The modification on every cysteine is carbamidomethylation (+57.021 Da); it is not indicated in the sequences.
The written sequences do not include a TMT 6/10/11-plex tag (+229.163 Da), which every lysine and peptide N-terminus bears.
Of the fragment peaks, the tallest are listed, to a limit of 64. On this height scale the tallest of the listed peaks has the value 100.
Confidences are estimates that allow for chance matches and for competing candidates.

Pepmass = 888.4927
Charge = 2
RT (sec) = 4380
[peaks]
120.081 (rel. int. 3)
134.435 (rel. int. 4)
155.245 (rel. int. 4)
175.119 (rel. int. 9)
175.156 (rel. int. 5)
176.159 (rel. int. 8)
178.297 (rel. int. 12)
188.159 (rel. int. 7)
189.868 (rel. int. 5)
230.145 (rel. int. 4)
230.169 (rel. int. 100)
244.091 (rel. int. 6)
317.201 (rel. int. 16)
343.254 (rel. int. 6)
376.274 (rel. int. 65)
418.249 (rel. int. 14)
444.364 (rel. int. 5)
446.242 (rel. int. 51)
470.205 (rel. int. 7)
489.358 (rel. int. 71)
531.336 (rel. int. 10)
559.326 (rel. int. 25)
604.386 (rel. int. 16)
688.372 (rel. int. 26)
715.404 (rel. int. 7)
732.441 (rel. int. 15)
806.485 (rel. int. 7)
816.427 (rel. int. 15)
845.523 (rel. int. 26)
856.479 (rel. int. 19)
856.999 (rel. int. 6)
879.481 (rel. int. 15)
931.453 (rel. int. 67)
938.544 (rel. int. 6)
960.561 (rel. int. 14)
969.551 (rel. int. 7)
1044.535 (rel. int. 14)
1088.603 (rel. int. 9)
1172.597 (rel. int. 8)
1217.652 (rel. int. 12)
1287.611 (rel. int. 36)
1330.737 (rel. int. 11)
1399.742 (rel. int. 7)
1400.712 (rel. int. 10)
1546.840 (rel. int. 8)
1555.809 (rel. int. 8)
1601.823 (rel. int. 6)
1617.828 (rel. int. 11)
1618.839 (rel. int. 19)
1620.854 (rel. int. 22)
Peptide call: SEIEQDIQDLK 0.99
Mods: only the fixed ones
Calculated monoisotopic mass: 1774.9718 Da
Share of listed intensity explained: 75%
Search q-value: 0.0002
Peak identities: 376.27 (y1) | 489.36 (y2) | 604.39 (y3) | 732.44 (y4) | 845.52 (y5) | 960.56 (y6) | 1088.60 (y7) | 1217.65 (y8) | 1330.74 (y9) | 317.20 (b1) | 446.24 (b2) | 559.33 (b3) | 688.37 (b4) | 816.43 (b5) | 931.45 (b6) | 1044.54 (b7) | 1172.60 (b8) | 1287.61 (b9) | 1400.71 (b10) | 418.25 (a2) | 531.34 (a3) | 879.48 (precursor-H2O++) | 244.09 (internal QD) | 230.17 (intact tag)

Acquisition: Organisms in this study: Homo sapiens and Mus musculus. The study identifies ubiquitination substrates of the E3 ligase TRIM2 with ubiquitin-specific proximity labelling and TMT proteomics in transfected HEK293-T cells, maps TMEM106B ubiquitination sites and interactors, and profiles the full proteome of wild type versus TRIM2/TRIM3 double knockout mouse stem cell-derived neurons. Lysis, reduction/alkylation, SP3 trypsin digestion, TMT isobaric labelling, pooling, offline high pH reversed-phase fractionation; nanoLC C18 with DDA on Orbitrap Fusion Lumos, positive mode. Conditions of this sample: method: TMT isobaric labelling, high pH reversed-phase fractionation, nanoLC-MS/MS DDA; fraction: fraction 7. The digest was prepared with trypsin. Fragmentation used: HCD.